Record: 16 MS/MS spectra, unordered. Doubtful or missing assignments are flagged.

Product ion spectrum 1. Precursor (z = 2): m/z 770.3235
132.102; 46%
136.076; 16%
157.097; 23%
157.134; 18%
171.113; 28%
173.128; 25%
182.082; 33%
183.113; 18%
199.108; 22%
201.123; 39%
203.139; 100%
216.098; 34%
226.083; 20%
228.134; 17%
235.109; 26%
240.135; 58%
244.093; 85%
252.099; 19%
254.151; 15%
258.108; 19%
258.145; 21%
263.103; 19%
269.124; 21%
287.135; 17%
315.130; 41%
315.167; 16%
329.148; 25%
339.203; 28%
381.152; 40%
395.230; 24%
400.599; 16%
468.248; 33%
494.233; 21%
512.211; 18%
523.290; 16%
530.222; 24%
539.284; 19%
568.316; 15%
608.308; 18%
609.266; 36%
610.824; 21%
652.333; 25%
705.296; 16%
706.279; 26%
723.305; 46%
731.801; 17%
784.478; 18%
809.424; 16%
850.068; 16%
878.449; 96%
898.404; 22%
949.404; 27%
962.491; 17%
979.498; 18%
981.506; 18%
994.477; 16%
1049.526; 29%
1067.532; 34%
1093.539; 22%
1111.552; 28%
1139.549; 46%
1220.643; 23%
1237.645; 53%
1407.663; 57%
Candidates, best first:
1) ENHLDNPEFDFY: 99%
Calculated monoisotopic mass: 1538.6314 Da
Identified fragments: 182.082 is y1; 329.148 is y2; 244.093 is b2; 381.152 is b3; 494.233 is b4; 609.266 is b5; 723.305 is b6; 949.404 is b8; 226.083 is b2-H2O; 705.296 is b6-H2O; 706.279 is b6-NH3; 216.098 is a2; 136.076 is Imm-Y

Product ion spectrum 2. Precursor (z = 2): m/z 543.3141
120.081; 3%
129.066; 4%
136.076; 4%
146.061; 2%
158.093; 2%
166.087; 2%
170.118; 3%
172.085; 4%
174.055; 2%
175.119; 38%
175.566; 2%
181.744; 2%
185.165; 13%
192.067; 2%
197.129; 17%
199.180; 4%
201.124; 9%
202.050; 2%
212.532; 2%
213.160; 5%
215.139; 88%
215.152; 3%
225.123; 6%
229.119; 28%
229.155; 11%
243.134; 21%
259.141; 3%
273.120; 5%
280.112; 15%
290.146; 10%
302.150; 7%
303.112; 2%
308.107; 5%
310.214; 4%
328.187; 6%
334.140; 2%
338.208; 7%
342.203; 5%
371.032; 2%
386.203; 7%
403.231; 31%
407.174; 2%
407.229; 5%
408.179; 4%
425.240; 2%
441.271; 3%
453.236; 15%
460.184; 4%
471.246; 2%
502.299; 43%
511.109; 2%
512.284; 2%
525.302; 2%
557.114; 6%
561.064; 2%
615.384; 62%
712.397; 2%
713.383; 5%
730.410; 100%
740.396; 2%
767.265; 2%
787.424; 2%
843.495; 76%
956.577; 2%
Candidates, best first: unknown

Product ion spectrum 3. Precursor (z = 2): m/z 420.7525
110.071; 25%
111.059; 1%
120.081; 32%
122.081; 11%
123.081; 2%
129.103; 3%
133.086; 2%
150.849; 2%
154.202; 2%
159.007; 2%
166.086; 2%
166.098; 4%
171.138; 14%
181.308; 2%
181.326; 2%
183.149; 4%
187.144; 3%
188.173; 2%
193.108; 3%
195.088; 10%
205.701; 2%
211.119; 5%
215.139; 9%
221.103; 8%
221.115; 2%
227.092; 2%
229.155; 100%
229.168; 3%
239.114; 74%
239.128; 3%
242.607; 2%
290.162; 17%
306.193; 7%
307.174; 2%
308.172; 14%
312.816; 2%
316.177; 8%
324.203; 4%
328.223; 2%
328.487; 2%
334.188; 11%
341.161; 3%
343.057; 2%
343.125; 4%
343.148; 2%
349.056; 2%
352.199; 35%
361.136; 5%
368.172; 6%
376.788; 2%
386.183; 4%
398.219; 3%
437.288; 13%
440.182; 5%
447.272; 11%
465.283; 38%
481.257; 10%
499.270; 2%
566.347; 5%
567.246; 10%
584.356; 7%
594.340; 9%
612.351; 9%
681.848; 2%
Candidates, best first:
1) HTIIFPL: 50%
2) other: 50%
Identified fragments: 229.155 is y2; 239.114 is b2; 352.199 is b3; 465.283 is b4; 612.351 is b5; 221.103 is b2-H2O; 334.188 is b3-H2O; 447.272 is b4-H2O; 594.340 is b5-H2O; 211.119 is a2; 324.203 is a3; 437.288 is a4; 584.356 is a5; 187.144 is int TI-CO; 215.139 is int TI; 328.223 is int TII; 110.071 is Imm-H; 120.081 is Imm-F

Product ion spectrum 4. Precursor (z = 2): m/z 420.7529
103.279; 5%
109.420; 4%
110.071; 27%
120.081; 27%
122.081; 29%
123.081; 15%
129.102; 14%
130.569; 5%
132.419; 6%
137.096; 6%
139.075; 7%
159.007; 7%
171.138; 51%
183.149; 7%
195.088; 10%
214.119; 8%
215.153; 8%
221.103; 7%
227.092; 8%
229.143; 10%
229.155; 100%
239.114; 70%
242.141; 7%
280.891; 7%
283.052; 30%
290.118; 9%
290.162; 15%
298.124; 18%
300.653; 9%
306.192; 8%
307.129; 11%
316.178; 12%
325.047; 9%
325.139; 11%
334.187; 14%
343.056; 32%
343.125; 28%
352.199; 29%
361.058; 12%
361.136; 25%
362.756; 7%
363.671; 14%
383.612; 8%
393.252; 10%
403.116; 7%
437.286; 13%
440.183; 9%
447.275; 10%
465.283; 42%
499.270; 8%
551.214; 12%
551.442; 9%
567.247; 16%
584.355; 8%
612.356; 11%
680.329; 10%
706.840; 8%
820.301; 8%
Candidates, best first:
1) HTIIFPL: 55%
2) other: 45%
Identified fragments: 229.155 is y2; 239.114 is b2; 352.199 is b3; 465.283 is b4; 612.356 is b5; 221.103 is b2-H2O; 334.187 is b3-H2O; 447.275 is b4-H2O; 437.286 is a4; 584.355 is a5; 110.071 is Imm-H; 120.081 is Imm-F

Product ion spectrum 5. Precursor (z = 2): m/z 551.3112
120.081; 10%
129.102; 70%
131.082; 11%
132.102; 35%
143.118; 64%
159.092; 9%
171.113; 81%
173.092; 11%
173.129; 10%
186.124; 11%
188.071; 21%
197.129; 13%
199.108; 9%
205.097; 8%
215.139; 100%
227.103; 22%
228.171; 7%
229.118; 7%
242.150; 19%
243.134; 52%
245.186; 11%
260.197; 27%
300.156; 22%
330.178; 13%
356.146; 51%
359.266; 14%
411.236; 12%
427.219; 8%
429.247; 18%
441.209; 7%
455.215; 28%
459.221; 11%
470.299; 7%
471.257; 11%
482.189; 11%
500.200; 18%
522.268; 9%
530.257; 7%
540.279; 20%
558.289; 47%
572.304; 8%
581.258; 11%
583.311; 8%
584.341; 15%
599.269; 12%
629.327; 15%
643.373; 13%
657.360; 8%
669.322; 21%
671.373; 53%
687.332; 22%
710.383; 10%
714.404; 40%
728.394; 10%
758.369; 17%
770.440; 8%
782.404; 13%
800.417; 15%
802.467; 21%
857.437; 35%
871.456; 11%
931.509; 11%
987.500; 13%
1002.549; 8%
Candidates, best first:
1) VAESGGKVEIL: 95%
Calculated monoisotopic mass: 1100.6077 Da
Identified fragments: 132.102 is y1; 245.186 is y2; 802.467 is y8; 931.509 is y9; 1002.549 is y10; 171.113 is b2; 300.156 is b3; 629.327 is b7; 728.394 is b8; 857.437 is b9; 710.383 is b8-H2O; 143.118 is a2; 330.178 is int SGGK; 470.299 is int KVEI

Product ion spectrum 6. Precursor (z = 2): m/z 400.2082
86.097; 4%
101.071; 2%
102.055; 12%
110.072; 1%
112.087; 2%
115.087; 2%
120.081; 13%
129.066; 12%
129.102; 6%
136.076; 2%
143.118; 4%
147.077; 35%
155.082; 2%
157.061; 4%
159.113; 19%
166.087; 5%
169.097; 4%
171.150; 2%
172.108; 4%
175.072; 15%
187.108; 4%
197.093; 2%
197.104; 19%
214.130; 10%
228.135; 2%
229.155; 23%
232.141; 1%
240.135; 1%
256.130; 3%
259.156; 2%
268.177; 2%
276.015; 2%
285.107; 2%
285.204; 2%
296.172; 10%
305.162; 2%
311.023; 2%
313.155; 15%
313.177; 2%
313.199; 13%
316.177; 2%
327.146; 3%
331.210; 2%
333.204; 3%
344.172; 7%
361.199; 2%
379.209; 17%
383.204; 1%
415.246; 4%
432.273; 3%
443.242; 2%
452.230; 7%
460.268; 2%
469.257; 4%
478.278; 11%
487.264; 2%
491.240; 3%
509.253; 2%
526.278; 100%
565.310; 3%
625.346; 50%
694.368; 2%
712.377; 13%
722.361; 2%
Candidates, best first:
1) SSVGRFF: 98%
Calculated monoisotopic mass: 798.4024 Da
Identified fragments: 166.087 is y1; 313.155 is y2; 469.257 is y3; 526.278 is y4; 625.346 is y5; 313.177 is y5²⁺; 712.377 is y6; 175.072 is b2; 487.264 is b5; 452.230 is y3-NH3; 509.253 is y4-NH3; 694.368 is y6-H2O; 157.061 is b2-H2O; 256.130 is b3-H2O; 147.077 is a2; 159.113 is int SV-CO; 169.097 is int SV-H2O; 187.108 is int SV; 214.130 is int GR; 313.199 is int VGR; 361.199 is int GRF; 460.268 is int VGRF; 112.087 is Imm-R-NH3; 120.081 is Imm-F

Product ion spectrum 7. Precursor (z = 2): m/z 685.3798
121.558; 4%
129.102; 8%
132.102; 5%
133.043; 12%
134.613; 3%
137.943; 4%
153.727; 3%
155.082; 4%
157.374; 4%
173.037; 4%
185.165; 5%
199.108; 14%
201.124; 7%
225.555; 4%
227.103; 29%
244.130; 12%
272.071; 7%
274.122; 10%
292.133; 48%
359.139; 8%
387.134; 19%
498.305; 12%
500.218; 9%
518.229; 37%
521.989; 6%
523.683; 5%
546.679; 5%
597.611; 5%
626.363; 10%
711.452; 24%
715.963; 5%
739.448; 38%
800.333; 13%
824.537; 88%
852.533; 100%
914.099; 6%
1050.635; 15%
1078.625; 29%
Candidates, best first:
1) RLVEQLLPEC[+57.0215]L: 99%
Calculated monoisotopic mass: 1368.7435 Da
Identified fragments: 132.102 is y1; 292.133 is y2; 518.229 is y4; 498.305 is b4; 626.363 is b5; 739.448 is b6; 852.533 is b7; 1078.625 is b9; 274.122 is y2-H2O; 500.218 is y4-H2O; 711.452 is a6; 824.537 is a7; 1050.635 is a9; 199.108 is int PE-CO; 227.103 is int PE; 387.134 is int PEC[+57.0215]; 133.043 is Imm-C(cam)

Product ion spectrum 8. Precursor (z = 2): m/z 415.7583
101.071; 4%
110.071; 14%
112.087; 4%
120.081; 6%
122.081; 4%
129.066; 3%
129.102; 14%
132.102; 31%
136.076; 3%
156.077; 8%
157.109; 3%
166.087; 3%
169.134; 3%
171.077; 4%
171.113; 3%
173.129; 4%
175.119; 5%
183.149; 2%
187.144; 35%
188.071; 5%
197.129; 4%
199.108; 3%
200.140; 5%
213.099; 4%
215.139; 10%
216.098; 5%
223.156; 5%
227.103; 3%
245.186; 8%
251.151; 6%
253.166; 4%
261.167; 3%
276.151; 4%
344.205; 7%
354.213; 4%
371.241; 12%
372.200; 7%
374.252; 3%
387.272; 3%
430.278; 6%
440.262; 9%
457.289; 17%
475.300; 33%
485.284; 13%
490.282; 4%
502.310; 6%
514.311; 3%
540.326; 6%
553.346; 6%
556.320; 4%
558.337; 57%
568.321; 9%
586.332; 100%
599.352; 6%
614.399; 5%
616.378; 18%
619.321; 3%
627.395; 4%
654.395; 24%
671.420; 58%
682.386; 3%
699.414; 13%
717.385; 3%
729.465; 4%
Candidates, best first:
1) TLRSQLL: 80%
2) other: 20%
Identified fragments: 132.102 is y1; 245.186 is y2; 616.378 is y5; 729.465 is y6; 215.139 is b2; 371.241 is b3; 586.332 is b5; 699.414 is b6; 599.352 is y5-NH3; 197.129 is b2-H2O; 354.213 is b3-NH3; 440.262 is b4-H2O; 568.321 is b5-H2O; 682.386 is b6-NH3; 187.144 is a2; 558.337 is a5; 671.420 is a6; 372.200 is int RSQ; 485.284 is int LRSQ; 101.071 is Imm-Q; 112.087 is Imm-R-NH3

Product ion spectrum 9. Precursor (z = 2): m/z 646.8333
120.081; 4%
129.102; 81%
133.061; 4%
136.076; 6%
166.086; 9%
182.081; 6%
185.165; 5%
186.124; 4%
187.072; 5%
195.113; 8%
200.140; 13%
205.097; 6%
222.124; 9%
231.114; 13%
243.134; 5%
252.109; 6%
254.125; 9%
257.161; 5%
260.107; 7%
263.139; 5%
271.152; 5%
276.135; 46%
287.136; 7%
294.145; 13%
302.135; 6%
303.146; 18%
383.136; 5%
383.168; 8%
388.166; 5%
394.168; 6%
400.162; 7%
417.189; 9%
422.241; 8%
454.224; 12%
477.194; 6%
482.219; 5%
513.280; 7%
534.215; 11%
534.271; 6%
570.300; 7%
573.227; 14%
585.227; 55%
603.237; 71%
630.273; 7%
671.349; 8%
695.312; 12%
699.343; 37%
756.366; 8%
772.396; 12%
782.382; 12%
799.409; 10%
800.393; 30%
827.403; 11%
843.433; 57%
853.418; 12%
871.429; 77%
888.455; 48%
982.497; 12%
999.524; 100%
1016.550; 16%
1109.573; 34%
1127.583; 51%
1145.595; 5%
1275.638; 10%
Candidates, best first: unknown

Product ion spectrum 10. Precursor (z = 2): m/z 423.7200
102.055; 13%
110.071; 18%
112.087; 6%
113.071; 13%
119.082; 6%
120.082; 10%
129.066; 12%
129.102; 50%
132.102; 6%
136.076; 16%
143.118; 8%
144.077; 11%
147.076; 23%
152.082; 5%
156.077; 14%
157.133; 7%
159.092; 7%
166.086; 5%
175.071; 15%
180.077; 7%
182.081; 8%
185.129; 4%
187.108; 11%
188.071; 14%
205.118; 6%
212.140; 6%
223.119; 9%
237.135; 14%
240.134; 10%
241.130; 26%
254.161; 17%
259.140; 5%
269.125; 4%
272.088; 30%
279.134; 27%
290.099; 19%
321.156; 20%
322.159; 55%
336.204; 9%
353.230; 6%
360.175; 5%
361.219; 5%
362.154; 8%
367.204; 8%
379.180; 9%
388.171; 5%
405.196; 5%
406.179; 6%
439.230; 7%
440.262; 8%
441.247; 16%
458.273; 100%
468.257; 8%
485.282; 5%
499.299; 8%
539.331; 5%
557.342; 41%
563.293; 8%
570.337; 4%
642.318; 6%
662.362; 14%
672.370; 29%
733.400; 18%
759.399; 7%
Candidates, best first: no reliable match

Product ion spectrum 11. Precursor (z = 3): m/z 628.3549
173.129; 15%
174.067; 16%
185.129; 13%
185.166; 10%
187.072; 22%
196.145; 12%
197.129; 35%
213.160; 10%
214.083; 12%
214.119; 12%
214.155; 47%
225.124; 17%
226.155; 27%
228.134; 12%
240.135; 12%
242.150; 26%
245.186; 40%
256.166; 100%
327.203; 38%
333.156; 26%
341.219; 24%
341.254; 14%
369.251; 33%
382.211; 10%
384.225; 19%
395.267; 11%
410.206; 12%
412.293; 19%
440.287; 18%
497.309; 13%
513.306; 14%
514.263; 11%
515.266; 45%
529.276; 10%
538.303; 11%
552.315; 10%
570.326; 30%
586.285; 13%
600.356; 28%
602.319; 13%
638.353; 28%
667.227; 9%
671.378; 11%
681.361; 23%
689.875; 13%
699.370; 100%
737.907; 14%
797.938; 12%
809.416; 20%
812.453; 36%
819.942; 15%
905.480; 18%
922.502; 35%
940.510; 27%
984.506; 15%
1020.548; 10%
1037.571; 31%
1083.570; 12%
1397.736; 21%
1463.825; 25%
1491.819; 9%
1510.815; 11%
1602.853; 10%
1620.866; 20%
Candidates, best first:
1) QLGEKVGDLPKGSSLEIL: 60%
2) other: 40%
Identified fragments: 245.186 is y2; 242.150 is b2; 940.510 is b9; 1037.571 is b10; 819.942 is b16²⁺; 812.453 is y16-H2O²⁺; 225.124 is b2-NH3; 410.206 is b4-H2O; 538.303 is b5-H2O; 638.353 is b6-NH3; 809.416 is b8-H2O; 922.502 is b9-H2O; 689.875 is b14-H2O²⁺; 1491.819 is b15-H2O; 1620.866 is b16-H2O; 214.155 is a2; 570.326 is int PKGSSL

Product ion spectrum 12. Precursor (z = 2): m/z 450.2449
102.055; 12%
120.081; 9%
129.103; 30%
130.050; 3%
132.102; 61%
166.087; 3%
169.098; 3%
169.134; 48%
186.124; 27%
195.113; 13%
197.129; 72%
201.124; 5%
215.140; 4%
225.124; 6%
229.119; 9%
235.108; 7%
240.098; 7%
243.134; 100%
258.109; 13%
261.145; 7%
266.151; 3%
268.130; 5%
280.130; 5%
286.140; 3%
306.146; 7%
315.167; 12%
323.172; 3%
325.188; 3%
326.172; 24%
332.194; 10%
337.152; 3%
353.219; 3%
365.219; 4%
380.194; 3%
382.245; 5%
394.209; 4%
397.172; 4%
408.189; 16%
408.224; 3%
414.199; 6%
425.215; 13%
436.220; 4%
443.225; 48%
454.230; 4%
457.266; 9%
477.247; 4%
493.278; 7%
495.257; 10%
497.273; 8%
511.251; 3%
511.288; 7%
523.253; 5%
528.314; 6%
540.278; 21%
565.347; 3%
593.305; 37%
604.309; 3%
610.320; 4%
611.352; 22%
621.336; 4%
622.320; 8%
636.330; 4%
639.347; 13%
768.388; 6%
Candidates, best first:
1) GKEQPVEL: 95%
Calculated monoisotopic mass: 898.4760 Da
Identified fragments: 132.102 is y1; 261.145 is y2; 457.266 is y4; 186.124 is b2; 315.167 is b3; 443.225 is b4; 540.278 is b5; 639.347 is b6; 768.388 is b7; 243.134 is y2-H2O; 169.098 is b2-NH3; 425.215 is b4-H2O; 523.253 is b5-NH3; 621.336 is b6-H2O; 622.320 is b6-NH3; 611.352 is a6; 169.134 is int PV-CO; 197.129 is int PV; 201.124 is int VE-CO; 229.119 is int VE; 240.098 is int EQ-H2O; 258.109 is int EQ; 325.188 is int QPV; 326.172 is int PVE; 454.230 is int EQPV; 102.055 is Imm-E

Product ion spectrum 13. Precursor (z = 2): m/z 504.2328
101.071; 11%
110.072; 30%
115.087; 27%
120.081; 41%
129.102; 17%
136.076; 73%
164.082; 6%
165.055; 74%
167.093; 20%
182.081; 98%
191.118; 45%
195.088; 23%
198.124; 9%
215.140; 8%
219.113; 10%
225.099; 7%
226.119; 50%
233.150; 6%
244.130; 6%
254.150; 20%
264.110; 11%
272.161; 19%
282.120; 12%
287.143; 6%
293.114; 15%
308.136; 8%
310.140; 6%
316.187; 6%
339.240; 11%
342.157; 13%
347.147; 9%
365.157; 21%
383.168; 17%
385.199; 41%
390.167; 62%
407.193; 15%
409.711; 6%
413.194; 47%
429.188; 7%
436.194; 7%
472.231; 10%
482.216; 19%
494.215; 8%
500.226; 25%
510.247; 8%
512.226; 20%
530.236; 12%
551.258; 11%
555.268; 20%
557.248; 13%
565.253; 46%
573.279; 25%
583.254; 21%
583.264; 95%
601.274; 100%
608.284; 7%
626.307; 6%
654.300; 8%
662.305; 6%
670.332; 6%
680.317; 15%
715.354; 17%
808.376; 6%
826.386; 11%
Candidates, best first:
1) AFGHSTPQY: 98%
Calculated monoisotopic mass: 1006.4508 Da
Identified fragments: 182.081 is y1; 310.140 is y2; 407.193 is y3; 219.113 is b2; 413.194 is b4; 500.226 is b5; 601.274 is b6; 826.386 is b8; 293.114 is y2-NH3; 390.167 is y3-NH3; 482.216 is b5-H2O; 583.264 is b6-H2O; 680.317 is b7-H2O; 808.376 is b8-H2O; 191.118 is a2; 385.199 is a4; 472.231 is a5; 573.279 is a6; 167.093 is int GH-CO; 195.088 is int GH; 198.124 is int PQ-CO; 225.099 is int HS; 226.119 is int PQ; 264.110 is int GHS-H2O; 282.120 is int GHS; 342.157 is int FGH; 383.168 is int GHST; 429.188 is int FGHS; 101.071 is Imm-Q; 110.072 is Imm-H; 120.081 is Imm-F; 136.076 is Imm-Y

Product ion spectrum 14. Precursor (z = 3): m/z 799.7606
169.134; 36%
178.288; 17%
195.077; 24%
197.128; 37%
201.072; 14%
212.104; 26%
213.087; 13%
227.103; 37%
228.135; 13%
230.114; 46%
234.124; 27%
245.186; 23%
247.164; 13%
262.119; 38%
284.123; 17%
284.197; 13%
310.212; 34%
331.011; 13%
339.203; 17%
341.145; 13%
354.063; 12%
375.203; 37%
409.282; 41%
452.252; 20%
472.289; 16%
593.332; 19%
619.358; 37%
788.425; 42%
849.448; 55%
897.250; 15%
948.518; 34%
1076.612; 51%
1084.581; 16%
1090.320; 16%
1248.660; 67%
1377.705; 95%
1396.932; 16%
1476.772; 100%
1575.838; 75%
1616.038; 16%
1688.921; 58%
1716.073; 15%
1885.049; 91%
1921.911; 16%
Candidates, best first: unidentified

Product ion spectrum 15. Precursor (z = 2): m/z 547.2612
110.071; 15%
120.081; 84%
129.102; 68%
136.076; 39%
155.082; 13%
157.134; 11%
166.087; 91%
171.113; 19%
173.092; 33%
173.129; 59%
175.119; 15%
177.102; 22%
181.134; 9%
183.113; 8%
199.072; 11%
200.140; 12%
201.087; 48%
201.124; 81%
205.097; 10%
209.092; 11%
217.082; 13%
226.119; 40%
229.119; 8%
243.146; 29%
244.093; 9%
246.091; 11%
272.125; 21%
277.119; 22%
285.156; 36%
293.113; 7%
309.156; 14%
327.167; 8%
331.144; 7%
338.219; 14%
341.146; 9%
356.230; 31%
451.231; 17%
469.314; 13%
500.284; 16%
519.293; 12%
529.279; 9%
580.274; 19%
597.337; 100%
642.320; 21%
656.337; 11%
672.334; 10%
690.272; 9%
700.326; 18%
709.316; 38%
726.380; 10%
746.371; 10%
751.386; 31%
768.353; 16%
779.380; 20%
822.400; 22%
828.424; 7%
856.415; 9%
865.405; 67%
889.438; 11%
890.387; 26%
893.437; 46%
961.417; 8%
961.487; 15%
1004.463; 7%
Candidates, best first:
1) AEALEEERF: 98%
Calculated monoisotopic mass: 1092.5088 Da
Identified fragments: 166.087 is y1; 451.231 is y3; 580.274 is y4; 709.316 is y5; 822.400 is y6; 893.437 is y7; 201.087 is b2; 272.125 is b3; 1004.463 is y8-H2O; 173.092 is a2; 120.081 is Imm-F

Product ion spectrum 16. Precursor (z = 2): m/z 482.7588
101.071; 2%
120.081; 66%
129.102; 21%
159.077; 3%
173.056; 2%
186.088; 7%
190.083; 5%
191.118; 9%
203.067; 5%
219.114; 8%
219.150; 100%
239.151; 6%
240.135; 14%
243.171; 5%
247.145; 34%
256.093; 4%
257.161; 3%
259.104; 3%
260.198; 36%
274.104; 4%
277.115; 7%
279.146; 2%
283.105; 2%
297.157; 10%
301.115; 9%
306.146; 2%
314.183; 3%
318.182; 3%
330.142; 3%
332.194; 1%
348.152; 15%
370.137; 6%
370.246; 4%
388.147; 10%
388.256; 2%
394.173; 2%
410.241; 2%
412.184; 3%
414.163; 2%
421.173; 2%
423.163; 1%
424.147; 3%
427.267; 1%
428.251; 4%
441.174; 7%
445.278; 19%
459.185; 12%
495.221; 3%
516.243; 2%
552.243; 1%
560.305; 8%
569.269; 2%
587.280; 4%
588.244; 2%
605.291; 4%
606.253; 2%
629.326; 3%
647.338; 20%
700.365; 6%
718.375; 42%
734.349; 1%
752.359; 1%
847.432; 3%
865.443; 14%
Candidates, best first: unassigned

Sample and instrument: The material is from Caenorhabditis elegans. The study asks whether the disordered C-terminal domain of the synaptonemal complex protein SYP-4 carries phosphorylation sites that regulate meiotic crossovers in C. elegans. HA-tagged SYP-4 was immunoprecipitated from meiotic nuclei of synchronised young adults (three biological replicates; two trypsin-digested, one chymotrypsin-digested) and analysed for phosphosites. There are no treatment or genotype comparisons. Protein cleavage by chymotrypsin.